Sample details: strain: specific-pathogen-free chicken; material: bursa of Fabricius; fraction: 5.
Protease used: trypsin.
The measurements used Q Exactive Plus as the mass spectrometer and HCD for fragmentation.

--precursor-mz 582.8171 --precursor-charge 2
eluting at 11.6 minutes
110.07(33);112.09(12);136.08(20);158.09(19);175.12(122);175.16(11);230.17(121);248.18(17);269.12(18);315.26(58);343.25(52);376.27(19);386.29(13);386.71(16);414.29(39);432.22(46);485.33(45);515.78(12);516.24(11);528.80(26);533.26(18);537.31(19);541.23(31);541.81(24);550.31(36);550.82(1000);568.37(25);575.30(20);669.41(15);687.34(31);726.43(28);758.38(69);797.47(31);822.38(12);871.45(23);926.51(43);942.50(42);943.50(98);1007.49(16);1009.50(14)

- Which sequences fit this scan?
  (tmt)-LAAM(ox)TGAER
Conf.: confident, 99%
Could also be: nothing close

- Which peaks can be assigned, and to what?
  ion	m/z
Imm-R-NH3	112.09
y1-NH3	158.09
y1	175.12
intact tag	230.17
a1	315.26
b1	343.25
a2	386.29
b2	414.29
y4	432.22
b3	485.33
y5-NH3	516.24
y5	533.26
p-CH4SO++	550.82
b4-CH4SO	568.37
b5-CH4SO	669.41
y7-CH4SO	687.34
b6-CH4SO	726.43
y8-CH4SO	758.38
b7-CH4SO	797.47
y8	822.38
b8-CH4SO	926.51

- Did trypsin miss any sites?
  No, none.